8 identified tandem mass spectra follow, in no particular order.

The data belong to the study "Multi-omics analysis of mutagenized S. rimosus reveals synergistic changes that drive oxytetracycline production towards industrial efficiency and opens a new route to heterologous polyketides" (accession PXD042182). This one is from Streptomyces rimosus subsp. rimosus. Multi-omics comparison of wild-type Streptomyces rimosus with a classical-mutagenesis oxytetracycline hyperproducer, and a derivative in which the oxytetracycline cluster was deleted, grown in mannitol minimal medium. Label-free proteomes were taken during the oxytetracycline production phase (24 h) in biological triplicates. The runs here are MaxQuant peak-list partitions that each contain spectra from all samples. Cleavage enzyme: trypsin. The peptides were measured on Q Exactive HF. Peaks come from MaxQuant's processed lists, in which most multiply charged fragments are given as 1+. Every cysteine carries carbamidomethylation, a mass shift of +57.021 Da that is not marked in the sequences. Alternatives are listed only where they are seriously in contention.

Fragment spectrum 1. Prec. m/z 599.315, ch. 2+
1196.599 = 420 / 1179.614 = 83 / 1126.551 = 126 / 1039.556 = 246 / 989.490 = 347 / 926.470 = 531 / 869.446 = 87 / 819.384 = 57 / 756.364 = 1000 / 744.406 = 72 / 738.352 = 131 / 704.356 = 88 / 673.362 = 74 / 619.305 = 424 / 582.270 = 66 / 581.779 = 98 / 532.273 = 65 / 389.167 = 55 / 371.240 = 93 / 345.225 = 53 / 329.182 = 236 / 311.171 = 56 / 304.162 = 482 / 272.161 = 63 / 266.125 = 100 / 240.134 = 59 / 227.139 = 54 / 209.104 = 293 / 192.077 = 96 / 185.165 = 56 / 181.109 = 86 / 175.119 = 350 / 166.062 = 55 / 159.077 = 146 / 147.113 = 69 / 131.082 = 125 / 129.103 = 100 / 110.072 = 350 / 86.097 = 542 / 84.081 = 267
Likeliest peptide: SALGIHSVEER, 99%
Peaks accounted for: 175.12 -> y1 | 304.16 -> y2 | 532.27 -> y4 | 619.31 -> y5 | 756.36 -> y6 | 869.45 -> y7 | 926.47 -> y8 | 1039.56 -> y9 | 159.08 -> b2 | 272.16 -> b3 | 329.18 -> b4 | 738.35 -> y6-H2O | 311.17 -> b4-H2O | 131.08 -> a2 | 86.10 -> L/I immonium | 110.07 -> H immonium

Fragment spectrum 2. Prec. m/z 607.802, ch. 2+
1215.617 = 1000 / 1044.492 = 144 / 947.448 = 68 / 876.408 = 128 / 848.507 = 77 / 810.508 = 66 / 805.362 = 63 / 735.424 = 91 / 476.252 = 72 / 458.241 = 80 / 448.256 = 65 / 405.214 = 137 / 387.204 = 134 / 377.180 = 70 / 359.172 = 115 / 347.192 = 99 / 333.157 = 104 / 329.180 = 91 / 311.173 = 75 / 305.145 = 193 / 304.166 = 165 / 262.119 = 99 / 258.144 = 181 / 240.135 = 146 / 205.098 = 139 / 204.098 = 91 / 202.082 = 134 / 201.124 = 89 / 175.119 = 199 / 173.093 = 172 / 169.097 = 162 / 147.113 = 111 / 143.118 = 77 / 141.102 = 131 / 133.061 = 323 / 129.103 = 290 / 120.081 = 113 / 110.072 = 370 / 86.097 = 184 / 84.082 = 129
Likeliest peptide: AVPAAGEDDLTR, 90%
Peaks accounted for: 175.12 -> y1 | 805.36 -> y7 | 876.41 -> y8 | 947.45 -> y9 | 1044.49 -> y10 | 143.12 -> a2 | 86.10 -> L/I immonium

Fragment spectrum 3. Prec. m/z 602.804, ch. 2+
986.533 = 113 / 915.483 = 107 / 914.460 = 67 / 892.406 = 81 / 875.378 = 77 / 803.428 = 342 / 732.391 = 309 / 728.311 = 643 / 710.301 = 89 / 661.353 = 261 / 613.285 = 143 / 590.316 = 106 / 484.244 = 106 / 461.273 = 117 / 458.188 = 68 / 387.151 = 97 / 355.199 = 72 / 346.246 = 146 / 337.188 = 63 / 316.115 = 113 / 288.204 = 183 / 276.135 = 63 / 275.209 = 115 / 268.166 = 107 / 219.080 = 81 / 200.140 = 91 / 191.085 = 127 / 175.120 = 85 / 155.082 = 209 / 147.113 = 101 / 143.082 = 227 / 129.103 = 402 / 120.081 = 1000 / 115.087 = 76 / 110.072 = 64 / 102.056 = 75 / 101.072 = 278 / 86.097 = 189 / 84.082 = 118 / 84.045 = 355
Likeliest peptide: SMAGNDILDIR, 90%
Peaks accounted for: 175.12 -> y1 | 288.20 -> y2 | 986.53 -> y9 | 219.08 -> b2 | 191.09 -> a2 | 86.10 -> L/I immonium

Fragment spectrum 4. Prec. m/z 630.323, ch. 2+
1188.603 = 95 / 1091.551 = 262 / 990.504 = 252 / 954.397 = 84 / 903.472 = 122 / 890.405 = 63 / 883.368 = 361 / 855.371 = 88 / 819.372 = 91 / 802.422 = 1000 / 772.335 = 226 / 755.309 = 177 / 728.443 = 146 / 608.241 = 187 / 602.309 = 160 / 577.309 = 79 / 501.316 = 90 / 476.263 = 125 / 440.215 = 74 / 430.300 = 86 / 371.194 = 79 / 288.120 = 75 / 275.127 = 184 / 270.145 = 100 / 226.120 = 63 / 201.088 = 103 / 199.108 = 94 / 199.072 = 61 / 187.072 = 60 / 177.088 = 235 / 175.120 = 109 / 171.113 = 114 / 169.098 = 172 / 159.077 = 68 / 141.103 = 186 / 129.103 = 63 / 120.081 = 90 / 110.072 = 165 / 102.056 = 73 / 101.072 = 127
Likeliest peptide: APTSTPQTPFGR, 99%
Peaks accounted for: 175.12 -> y1 | 476.26 -> y4 | 577.31 -> y5 | 802.42 -> y7 | 903.47 -> y8 | 990.50 -> y9 | 1091.55 -> y10 | 1188.60 -> y11 | 169.10 -> b2 | 270.15 -> b3 | 440.22 -> b5-H2O | 141.10 -> a2 | 171.11 -> internal-PT-CO | 199.11 -> internal-PT | 226.12 -> internal-PQ | 101.07 -> Q immonium | 120.08 -> F immonium

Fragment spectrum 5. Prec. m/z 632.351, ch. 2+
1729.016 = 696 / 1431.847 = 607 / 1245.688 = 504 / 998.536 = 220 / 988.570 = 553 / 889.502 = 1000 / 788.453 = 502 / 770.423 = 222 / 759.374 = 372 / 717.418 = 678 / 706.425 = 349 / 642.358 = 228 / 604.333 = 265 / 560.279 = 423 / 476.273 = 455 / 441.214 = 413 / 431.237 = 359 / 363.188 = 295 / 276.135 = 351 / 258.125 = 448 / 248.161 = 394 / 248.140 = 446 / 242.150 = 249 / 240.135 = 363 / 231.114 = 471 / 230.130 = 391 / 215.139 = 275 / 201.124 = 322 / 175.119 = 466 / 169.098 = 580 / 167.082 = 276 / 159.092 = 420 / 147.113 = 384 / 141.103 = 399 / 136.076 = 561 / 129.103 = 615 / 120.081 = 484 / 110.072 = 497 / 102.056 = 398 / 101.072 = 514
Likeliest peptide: QFVTALQLDTK, 99%
Peaks accounted for: 147.11 -> y1 | 248.16 -> y2 | 363.19 -> y3 | 476.27 -> y4 | 604.33 -> y5 | 717.42 -> y6 | 788.45 -> y7 | 889.50 -> y8 | 988.57 -> y9 | 276.14 -> b2 | 129.10 -> y1-H2O | 258.13 -> b2-H2O | 642.36 -> b6-H2O | 770.42 -> b7-H2O | 998.54 -> b9-H2O | 101.07 -> a1 | 248.14 -> a2 | 201.12 -> internal-VT | 242.15 -> internal-LQ | 120.08 -> F immonium

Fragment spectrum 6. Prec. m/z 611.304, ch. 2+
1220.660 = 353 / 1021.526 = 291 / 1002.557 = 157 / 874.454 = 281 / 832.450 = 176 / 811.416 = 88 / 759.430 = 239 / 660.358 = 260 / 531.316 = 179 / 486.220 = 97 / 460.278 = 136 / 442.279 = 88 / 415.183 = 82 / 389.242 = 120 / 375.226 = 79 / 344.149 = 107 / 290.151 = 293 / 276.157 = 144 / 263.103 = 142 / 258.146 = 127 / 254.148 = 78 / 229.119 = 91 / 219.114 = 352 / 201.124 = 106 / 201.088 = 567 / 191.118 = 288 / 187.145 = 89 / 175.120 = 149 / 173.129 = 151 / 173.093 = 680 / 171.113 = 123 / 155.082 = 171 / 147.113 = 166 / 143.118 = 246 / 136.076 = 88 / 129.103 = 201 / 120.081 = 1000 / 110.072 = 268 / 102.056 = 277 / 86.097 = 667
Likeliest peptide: AEFDVEAALEK, 99%
Peaks accounted for: 147.11 -> y1 | 276.16 -> y2 | 389.24 -> y3 | 460.28 -> y4 | 531.32 -> y5 | 660.36 -> y6 | 759.43 -> y7 | 874.45 -> y8 | 1021.53 -> y9 | 201.09 -> b2 | 129.10 -> y1-H2O | 258.15 -> y2-H2O | 173.09 -> a2 | 201.12 -> internal-VE-CO | 229.12 -> internal-VE | 263.10 -> internal-FD | 344.15 -> internal-DVE | 415.18 -> internal-DVEA | 86.10 -> L/I immonium | 102.06 -> E immonium | 120.08 -> F immonium

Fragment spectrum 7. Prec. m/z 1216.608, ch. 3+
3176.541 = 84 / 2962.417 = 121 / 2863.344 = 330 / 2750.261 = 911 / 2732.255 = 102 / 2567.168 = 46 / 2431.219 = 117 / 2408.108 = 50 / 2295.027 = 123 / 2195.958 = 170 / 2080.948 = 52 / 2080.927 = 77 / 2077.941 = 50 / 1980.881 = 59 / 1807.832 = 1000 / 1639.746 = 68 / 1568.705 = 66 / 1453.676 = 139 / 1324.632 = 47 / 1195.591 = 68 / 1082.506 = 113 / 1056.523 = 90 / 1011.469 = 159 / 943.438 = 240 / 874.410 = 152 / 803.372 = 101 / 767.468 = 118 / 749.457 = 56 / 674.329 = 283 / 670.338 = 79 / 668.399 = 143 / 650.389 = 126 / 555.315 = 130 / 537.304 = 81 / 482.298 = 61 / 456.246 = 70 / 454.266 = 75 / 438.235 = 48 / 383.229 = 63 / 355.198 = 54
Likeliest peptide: TLASVTLVLPSGTIVDTGDPAADEELAHAEPELCR, 99%
Peaks accounted for: 674.33 -> y5 | 803.37 -> y6 | 874.41 -> y7 | 1011.47 -> y8 | 1082.51 -> y9 | 1195.59 -> y10 | 1324.63 -> y11 | 1453.68 -> y12 | 1568.71 -> y13 | 1639.75 -> y14 | 1807.83 -> y16 | 2080.93 -> y19 | 2195.96 -> y20 | 2295.03 -> y21 | 2408.11 -> y22 | 2750.26 -> y26 | 2863.34 -> y27 | 2962.42 -> y28 | 3176.54 -> y30 | 2732.26 -> y26-H2O | 355.20 -> b4-H2O | 454.27 -> b5-H2O | 555.32 -> b6-H2O | 668.40 -> b7-H2O | 767.47 -> b8-H2O | 456.25 -> internal-PSGTI

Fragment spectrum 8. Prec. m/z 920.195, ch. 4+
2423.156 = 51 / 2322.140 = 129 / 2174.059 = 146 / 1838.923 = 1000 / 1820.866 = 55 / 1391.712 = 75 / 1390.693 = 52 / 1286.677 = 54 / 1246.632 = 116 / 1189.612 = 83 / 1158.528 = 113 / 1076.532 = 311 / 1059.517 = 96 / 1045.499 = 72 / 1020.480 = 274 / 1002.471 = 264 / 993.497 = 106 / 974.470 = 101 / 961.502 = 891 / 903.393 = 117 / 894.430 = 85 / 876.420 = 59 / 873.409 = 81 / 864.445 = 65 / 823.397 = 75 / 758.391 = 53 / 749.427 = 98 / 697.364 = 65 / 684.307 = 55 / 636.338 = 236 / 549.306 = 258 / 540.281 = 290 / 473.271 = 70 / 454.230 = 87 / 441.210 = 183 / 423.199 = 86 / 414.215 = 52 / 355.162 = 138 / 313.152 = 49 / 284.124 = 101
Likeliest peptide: QWVADTYGVPQSQVPADAVTSSGSGLDPDISPAYAK, 90%
Peaks accounted for: 549.31 -> y5 | 636.34 -> y6 | 749.43 -> y7 | 864.45 -> y8 | 961.50 -> y9 | 1076.53 -> y10 | 1189.61 -> y11 | 1246.63 -> y12 | 1390.69 -> y14 | 414.22 -> b3 | 1020.48 -> b9 | 1059.52 -> y10-NH3 | 684.31 -> b6-NH3 | 903.39 -> b8-H2O | 1002.47 -> b9-H2O | 284.12 -> internal-PAD | 313.15 -> internal-PQS | 355.16 -> internal-PADA | 441.21 -> internal-PQSQ | 454.23 -> internal-PADAV | 540.28 -> internal-PQSQV